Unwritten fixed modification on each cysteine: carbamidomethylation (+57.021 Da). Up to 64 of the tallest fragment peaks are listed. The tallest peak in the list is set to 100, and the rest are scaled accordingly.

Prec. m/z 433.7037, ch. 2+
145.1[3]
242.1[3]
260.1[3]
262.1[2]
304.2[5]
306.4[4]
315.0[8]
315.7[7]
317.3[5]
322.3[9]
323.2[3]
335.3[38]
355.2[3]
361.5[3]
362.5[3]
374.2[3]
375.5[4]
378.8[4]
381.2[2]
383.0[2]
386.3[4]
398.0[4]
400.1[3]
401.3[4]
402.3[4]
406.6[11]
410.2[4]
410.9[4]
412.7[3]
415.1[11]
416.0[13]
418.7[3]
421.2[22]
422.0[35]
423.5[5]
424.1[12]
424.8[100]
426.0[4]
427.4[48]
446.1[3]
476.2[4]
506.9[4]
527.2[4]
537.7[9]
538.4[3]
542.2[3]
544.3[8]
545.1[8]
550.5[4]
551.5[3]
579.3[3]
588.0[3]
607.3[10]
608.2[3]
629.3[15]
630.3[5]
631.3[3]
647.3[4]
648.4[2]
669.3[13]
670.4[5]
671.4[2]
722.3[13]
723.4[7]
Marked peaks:
424.8 p-H2O^2
421.2 y3
722.3 y6
607.3 y5
322.3 y2
545.1 b6
723.4 y6 M+1
527.2 b6-H2O
242.1 b3-H2O
608.2 y5 M+1
446.1 b5
145.1 b2
Rank 1: GSDGEVFR
Posterior probability: 98%
Mods: none
Formula: C36H55N11O14
Share of listed intensity explained: 34%
Bonds covered: 4 of 7
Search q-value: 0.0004
Protein match: Uncharacterized protein (KP509_16G005900, A0A8T2T0P5)
Position in protein: 158-165
Organism: Ceratopteris richardii

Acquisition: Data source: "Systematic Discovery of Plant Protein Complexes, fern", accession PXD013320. Sample from Ceratopteris richardii. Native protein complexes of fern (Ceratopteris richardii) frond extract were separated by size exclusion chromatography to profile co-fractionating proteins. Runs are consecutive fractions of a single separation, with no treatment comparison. Recorded for this sample: run type: fraction series; material: frond extract; extract: native extract, size exclusion chromatography. The enzyme used for digestion was trypsin. What were the spectra measured on? Orbitrap Fusion. The fragment scans are low resolution (about ±0.5 m/z).